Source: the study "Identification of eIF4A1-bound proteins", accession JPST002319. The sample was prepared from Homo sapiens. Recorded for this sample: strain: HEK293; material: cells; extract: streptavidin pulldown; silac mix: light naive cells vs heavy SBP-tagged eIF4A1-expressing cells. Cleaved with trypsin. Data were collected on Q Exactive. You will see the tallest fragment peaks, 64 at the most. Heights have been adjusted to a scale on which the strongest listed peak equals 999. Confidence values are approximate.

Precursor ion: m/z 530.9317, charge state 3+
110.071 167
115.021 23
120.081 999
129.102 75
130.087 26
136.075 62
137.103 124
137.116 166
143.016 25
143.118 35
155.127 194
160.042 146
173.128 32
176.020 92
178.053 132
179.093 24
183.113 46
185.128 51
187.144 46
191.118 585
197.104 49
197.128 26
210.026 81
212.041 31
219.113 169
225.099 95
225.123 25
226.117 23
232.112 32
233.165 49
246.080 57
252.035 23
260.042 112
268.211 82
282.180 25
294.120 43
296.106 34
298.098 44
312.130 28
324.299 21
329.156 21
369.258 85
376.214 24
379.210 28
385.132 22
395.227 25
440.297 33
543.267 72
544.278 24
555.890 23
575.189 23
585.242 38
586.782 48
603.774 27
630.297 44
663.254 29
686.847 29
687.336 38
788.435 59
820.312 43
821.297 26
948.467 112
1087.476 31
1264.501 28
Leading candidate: AFLSSHC[+57.0215]YNAATIK[+8.0142] (near certain)
Mods: carbamidomethylation on C7 and a heavy SILAC label on K14; Chemical formula: C64[13C]6H107N17[15N]2O21S; Calculated monoisotopic mass: 1589.7752 Da; Precursor error: -1.2 ppm; Intensity explained: 63%; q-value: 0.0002; Precursor neutral mass: 1589.773 Da
Explained peaks: 110.07: immonium H, 120.08: immonium F, 136.08: immonium Y, 137.12: y(1)-18, 155.13: y(1), 191.12: a(2), 197.10: int SH-28, 219.11: b(2), 225.10: int SH, 268.21: y(2), 294.12: int SSH-18, 298.10: int HC[+57.0215], 312.13: int SSH, 369.26: y(3), 440.30: y(4), 543.27: y(9)(2+), 586.78: y(10)(2+), 630.30: y(11)(2+), 686.85: y(12)(2+), 788.44: y(7), 948.47: y(8)